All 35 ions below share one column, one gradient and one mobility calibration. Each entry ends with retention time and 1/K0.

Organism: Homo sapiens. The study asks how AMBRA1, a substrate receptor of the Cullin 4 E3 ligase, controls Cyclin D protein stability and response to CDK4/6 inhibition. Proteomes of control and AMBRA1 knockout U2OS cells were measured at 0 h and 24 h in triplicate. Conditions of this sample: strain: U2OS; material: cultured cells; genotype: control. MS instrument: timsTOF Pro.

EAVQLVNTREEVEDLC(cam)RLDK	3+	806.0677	21.5	1.028
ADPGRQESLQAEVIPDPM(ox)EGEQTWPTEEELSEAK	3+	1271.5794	24.5	1.130
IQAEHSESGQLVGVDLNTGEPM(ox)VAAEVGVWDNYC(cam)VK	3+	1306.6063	28.6	1.146
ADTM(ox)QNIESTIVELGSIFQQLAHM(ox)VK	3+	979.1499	46.9	1.182
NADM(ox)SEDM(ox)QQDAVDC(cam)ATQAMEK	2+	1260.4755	15.9	1.253
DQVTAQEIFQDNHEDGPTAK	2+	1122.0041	17.2	1.273
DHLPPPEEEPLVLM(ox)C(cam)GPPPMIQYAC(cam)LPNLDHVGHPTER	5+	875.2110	30.0	1.094
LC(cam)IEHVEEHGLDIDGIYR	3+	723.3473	21.8	0.959
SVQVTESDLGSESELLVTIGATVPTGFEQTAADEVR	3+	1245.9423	36.8	1.236
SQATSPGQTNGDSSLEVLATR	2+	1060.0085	17.8	1.211
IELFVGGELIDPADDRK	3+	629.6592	26.1	0.895
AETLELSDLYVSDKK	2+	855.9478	20.4	1.098
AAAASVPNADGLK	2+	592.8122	11.0	0.907
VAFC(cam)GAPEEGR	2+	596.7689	10.6	0.899
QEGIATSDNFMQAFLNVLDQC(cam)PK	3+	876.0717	40.4	1.074
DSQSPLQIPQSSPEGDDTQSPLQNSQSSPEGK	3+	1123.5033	20.0	1.076
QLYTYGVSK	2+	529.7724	9.3	0.866
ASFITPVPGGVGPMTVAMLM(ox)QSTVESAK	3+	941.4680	34.6	1.029
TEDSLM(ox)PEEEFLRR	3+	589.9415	18.9	0.861
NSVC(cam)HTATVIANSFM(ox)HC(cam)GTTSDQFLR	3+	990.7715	22.6	1.070
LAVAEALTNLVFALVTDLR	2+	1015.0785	47.2	1.214
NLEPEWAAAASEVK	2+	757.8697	21.3	1.006
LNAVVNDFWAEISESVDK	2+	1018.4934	35.7	1.207
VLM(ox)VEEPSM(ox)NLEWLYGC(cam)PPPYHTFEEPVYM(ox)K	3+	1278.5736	30.4	1.192
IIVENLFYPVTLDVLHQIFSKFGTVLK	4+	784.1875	46.9	0.996
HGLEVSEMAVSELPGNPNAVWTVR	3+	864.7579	27.6	1.000
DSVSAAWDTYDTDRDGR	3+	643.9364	16.3	0.874
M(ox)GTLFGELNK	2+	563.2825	18.0	0.886
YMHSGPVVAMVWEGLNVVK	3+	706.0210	32.2	0.922
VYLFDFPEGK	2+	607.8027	25.1	0.929
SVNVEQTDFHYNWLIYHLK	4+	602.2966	26.3	0.865
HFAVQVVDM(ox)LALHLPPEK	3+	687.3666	27.1	0.983
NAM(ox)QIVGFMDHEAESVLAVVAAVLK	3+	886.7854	47.0	1.120
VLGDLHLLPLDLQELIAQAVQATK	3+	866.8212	46.0	1.010
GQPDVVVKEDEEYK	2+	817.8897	10.8	1.100